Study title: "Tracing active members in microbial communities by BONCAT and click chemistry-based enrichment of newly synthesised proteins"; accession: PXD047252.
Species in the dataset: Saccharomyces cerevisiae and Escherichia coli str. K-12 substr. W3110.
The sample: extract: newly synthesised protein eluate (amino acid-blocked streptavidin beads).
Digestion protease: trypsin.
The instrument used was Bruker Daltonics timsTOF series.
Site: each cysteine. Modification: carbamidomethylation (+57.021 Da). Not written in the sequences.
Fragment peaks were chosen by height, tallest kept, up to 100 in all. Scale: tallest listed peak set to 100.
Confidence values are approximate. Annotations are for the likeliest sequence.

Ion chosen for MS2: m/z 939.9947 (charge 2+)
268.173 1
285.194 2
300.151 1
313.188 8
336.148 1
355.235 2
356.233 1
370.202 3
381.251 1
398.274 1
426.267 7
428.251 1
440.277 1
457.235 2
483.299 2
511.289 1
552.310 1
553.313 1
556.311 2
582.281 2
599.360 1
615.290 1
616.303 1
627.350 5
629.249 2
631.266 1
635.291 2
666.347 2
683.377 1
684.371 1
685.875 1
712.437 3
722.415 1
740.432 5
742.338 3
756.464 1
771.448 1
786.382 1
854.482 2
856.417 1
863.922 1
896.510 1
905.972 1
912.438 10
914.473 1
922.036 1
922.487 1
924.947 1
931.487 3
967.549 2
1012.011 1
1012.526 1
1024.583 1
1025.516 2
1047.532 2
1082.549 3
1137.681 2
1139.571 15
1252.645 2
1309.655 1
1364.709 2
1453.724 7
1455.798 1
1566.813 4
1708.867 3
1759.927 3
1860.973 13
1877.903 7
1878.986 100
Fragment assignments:
ion	m/z
y5	629.249
y6	742.338
y8	912.438
y9	1025.516
y10	1082.549
y11	1139.571
y12	1252.645
y13	1309.655
y15	1453.724
y16	1566.813
y18	1708.867
b4	313.188
b5	426.267
b6	483.299
b8	627.350
b9	740.432
b11	854.482
b12	967.549
b13	1024.583
b14	1137.681
b19	1759.927
b7-H2O	552.310
b9-H2O	722.415
a4	285.194
a5	398.274
a9	712.437
precursor-NH3^2+	931.487
precursor	1878.986
Rank 1: IGAAIGSGIGGLGLIEENHT, confident
PTMs: none
Chemical formula: C81H135N23O28
Monoisotopic mass: 1877.9847 Da
From protein: 3-oxoacyl-[acyl-carrier-protein] synthase 2 (fabF, P0AAI7)
Residues: 101-120
Protein's organism: Escherichia coli
Specificity: one end was not made by the enzyme
Residues the ladder does not order: I1-G2, E16-H19